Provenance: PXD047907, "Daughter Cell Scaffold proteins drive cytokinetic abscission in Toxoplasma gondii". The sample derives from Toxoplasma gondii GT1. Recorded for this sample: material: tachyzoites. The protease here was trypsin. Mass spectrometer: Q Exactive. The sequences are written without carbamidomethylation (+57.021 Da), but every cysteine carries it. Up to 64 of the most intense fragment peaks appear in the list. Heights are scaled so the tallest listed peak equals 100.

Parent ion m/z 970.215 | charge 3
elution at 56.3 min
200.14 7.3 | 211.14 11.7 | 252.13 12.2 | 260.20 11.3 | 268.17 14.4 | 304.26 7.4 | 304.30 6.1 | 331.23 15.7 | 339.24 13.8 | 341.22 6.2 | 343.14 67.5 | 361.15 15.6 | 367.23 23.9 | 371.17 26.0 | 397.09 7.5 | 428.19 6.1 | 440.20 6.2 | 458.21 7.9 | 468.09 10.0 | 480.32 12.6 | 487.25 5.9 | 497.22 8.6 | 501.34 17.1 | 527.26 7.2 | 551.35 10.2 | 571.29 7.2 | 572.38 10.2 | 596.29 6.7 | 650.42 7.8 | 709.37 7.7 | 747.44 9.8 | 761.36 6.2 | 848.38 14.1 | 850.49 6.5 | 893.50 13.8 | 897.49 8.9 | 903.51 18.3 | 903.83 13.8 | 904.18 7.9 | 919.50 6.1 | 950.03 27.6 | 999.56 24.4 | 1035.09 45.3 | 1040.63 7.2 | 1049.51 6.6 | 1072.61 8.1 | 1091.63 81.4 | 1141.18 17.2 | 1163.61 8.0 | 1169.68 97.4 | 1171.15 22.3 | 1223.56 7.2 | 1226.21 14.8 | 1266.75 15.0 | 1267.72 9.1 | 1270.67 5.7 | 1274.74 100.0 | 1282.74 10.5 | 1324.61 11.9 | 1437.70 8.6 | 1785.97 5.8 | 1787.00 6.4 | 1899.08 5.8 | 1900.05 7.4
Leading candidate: LSCPIGVIAVIYEARPEAAVQVAGLALK (99%)
Mods: only the fixed ones; Formula: C132H222N34O37S; Explained intensity: 73%; Bonds covered: 18 of 27; Source protein: glutamate-5-semialdehyde dehydrogenase (TGGT1_270550, A0A125YZ40); Location: 157-184; Protein's organism: Toxoplasma gondii; Neutral mass: 2907.623 Da; Order not fixed by the main ion series: L1-S2, Y12-E13, A14-R15, A18-V22, G24-L25, L27-K28
Fragment assignments: 211.14: internal PI, 260.20: y_2, 268.17: internal PIG, 331.23: y_3, 341.22: internal GVIA, 343.14: b_3-18, 361.15: b_3, 367.23: internal PIGV, 371.17: internal CPI, 428.19: internal CPIG, 440.20: b_4-18, 458.21: b_4, 480.32: internal PIGVI, 501.34: y_5, 551.35: internal PIGVIA, 571.29: b_5, 572.38: y_6, 709.37: b_7-18, 747.44: y_15^2, 893.50: y_17^2, 903.51: y_26^3, 950.03: y_18^2, 999.56: y_19^2, 1035.09: y_20^2, 1040.63: y_11, 1091.63: y_21^2, 1141.18: y_22^2, 1169.68: y_12, 1226.21: y_24^2, 1266.75: y_13, 1274.74: y_25^2, 1785.97: y_17, 1899.08: y_18